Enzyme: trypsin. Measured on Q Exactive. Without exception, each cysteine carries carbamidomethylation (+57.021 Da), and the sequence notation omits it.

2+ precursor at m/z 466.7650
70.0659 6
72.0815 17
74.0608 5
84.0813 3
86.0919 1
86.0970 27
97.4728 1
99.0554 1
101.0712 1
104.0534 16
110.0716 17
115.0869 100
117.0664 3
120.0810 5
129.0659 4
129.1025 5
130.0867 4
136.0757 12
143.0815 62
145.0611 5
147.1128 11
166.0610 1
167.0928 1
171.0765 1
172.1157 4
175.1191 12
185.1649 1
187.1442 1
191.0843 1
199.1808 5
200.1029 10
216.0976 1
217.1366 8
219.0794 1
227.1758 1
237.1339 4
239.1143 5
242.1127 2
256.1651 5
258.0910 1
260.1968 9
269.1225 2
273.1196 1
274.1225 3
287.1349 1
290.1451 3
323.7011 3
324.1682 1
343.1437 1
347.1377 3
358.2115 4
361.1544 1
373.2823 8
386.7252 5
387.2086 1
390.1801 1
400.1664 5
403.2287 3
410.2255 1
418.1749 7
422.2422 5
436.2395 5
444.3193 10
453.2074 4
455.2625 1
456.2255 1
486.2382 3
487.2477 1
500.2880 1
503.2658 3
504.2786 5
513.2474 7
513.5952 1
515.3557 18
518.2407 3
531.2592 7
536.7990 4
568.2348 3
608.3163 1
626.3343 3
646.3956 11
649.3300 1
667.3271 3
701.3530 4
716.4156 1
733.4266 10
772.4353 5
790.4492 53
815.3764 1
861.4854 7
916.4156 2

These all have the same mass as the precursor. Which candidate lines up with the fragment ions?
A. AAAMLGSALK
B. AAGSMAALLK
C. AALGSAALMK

B, peptide AAGSMAALLK.

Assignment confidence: 99%
Peak annotations: 84.0813 immonium K-17, 86.0970 immonium L/I, 101.0712 AG-28 internal, 104.0534 immonium M, 115.0869 a2, 117.0664 GS-28 internal, 129.0659 AG internal, 129.1025 y1-18, 130.0867 y1-17, 143.0815 b2, 145.0611 GS internal, 147.1128 y1, 191.0843 SM-28 internal, 199.1808 LL-28 internal, 200.1029 b3, 216.0976 AGS internal, 219.0794 SM internal, 227.1758 LL internal, 256.1651 AAL internal, 260.1968 y2, 269.1225 b4-18, 274.1225 MAA internal, 287.1349 b4, 323.7011 y6^2, 347.1377 AGSM internal, 358.2115 y7-18^2, 361.1544 SMAA internal, 373.2823 y3, 386.7252 y8-18^2, 387.2086 MAAL internal, 390.1801 a5, 400.1664 b5-18, 418.1749 b5, 422.2422 y9-18^2, 444.3193 y4, 515.3557 y5, 646.3956 y6, 733.4266 y7, 772.4353 y8-18, 790.4492 y8, 861.4854 y9